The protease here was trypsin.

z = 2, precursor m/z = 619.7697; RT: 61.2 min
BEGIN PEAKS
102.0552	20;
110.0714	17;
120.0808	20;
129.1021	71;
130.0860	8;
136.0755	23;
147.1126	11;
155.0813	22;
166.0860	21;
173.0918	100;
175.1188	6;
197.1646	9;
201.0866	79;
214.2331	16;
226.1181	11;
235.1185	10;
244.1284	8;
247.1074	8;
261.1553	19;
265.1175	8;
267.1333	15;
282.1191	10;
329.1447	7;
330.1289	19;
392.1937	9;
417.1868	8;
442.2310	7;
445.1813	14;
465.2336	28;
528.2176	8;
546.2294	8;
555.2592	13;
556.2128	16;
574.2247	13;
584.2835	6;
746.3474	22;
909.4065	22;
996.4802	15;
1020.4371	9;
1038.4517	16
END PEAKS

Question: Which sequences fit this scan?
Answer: AEEYGSHPTTF
Probability correct: 99%

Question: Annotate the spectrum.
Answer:
173.0918 → a2
201.0866 → b2
465.2336 → y4
136.0755 → imm. Y
746.3474 → y7
909.4065 → y8
166.0860 → y1
120.0808 → imm. F
102.0552 → imm. E
330.1289 → b3
110.0714 → imm. H
1038.4517 → y9
267.1333 → y2
445.1813 → internal YGSH
235.1185 → internal HP
282.1191 → internal GSH
1020.4371 → y9-H2O
584.2835 → y5-H2O

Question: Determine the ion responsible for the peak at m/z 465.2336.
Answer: That's y4 at m/z 465.2336, in other words the last 4 residues (PTTF), charge 1+.

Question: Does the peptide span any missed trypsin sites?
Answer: It has none.